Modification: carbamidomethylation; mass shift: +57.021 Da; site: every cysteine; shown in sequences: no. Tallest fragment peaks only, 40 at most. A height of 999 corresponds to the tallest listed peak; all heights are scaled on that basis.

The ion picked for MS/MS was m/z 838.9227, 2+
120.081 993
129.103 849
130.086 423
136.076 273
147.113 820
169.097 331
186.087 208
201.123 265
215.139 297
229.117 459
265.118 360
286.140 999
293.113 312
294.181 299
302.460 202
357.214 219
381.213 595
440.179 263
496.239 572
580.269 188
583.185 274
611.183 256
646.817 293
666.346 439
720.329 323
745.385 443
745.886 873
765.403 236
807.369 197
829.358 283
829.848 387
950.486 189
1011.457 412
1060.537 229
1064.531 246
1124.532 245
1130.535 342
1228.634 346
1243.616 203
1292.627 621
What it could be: {"DLGVPAIGFSPM[Oxidation]NNTK": "firm, 99%"}
PTMs: oxidation on M12 | Elemental formula: C73H117N19O24S | Monoisotopic mass: 1675.8240 Da | Error: +4.1 ppm | Backbone bonds with an ion: 8 of 15 | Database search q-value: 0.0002 | Precursor neutral mass: 1675.831 Da
What each peak is:
147.113 → y1
720.329 → y6
807.369 → y7
1011.457 → y9
1124.532 → y10
1292.627 → y12
646.817 → y12(2+)
229.117 → b2
286.140 → b3
129.103 → y1-H2O
130.086 → y1-NH3
1060.537 → y10-CH4SO
1228.634 → y12-CH4SO
201.123 → a2
120.081 → immonium F

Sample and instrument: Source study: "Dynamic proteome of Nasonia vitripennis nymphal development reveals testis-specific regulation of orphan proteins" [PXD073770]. In terms of species, the sample is from Nasonia vitripennis. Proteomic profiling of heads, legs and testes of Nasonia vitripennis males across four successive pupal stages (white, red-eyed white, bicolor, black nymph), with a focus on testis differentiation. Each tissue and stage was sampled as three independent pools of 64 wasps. The proteins were cleaved with trypsin. Instrument used: Q Exactive HF.